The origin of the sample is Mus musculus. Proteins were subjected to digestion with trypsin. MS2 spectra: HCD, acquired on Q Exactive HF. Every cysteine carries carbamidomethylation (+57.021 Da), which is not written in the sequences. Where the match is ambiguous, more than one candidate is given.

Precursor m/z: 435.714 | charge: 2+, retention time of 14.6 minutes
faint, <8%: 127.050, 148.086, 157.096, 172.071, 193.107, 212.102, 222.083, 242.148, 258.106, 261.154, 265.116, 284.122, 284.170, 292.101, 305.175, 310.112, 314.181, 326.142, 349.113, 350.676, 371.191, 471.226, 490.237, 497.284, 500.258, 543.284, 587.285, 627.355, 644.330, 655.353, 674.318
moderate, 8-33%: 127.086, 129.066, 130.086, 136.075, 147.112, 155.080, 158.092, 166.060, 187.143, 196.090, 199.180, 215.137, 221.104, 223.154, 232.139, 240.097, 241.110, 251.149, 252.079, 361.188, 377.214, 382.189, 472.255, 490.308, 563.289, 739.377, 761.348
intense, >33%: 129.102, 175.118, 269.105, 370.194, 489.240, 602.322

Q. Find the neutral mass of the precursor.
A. Neutral mass: 869.413 Da; formula: (m/z − 1.00728) × 2.

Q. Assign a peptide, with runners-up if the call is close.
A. MHLQEGR, 0.99

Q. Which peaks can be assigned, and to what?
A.
* 602.322 = y5+
* 269.105 = b2+
* 489.240 = y4+
* 175.118 = y1+
* 370.194 = y6++
* 232.139 = y2+
* 241.110 = a2+
* 739.377 = y6+
* 251.149 = int HL
* 158.092 = y1-NH3+
* 223.154 = int HL-CO
* 382.189 = b3+
* 240.097 = int QE-H2O
* 471.226 = y4-H2O+
* 258.106 = int QE
* 242.148 = int LQ
* 371.191 = int LQE

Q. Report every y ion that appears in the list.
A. y1, y2, y4, y5 and y6.

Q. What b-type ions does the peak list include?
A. b2 and b3.